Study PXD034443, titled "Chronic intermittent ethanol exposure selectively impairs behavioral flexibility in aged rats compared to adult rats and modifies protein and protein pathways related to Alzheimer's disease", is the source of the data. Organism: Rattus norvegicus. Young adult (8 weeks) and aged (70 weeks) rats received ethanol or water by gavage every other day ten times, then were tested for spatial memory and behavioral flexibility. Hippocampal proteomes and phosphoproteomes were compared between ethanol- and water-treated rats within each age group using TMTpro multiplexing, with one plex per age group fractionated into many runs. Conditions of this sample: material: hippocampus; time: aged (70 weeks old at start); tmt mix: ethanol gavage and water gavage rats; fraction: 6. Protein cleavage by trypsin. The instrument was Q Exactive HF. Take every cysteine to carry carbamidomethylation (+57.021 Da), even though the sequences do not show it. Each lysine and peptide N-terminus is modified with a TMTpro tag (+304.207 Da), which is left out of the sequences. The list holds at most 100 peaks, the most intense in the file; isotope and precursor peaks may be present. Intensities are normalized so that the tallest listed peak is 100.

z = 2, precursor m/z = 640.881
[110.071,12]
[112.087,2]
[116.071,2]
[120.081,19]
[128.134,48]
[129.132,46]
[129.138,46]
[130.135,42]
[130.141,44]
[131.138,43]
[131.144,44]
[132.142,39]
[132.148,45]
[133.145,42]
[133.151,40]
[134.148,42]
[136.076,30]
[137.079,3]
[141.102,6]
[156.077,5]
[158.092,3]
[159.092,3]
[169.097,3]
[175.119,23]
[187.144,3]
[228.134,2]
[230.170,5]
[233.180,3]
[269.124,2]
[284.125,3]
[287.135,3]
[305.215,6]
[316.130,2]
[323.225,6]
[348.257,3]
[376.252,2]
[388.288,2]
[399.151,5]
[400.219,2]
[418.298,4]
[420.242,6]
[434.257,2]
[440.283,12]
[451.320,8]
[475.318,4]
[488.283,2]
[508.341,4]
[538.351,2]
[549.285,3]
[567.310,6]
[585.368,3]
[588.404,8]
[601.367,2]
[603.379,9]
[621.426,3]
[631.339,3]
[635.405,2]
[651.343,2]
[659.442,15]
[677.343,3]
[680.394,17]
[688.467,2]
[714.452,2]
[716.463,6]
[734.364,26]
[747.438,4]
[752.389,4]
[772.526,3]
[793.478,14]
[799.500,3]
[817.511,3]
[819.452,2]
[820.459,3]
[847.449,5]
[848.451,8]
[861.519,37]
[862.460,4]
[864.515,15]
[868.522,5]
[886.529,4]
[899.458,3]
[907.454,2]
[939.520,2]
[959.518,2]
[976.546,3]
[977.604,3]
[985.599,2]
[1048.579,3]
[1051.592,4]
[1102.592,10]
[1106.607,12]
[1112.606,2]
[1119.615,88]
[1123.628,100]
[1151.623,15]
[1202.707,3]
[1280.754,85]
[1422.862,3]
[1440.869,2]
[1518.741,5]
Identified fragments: [(112.087, "R-NH3 immonium"), (120.081, "F immonium"), (128.134, "reporter"), (129.132, "reporter"), (129.138, "reporter"), (130.135, "reporter"), (130.141, "reporter"), (131.138, "reporter"), (131.144, "reporter"), (132.142, "reporter"), (132.148, "reporter"), (133.145, "reporter"), (133.151, "reporter"), (134.148, "reporter"), (158.092, "y1-NH3+"), (175.119, "y1+"), (287.135, "y2-NH3+"), (305.215, "tag ion"), (400.219, "y3-NH3+"), (420.242, "b1+"), (488.283, "y4+"), (567.310, "b2+"), (601.367, "y5+"), (680.394, "b3+"), (714.452, "y6+"), (793.478, "b4+"), (861.519, "y7+"), (864.515, "b5+"), (977.604, "b6+"), (1280.754, "prec+")]
Proposed sequence: DFILAIER
ID confidence: 90%
Close rivals: DFLLALER (prob. 5%)
Leucine and isoleucine cannot be told apart here.
Mods: only the fixed ones | Matched intensity: 59% | Backbone bonds with an ion: 7 of 7 | Measured neutral mass: 1279.747 Da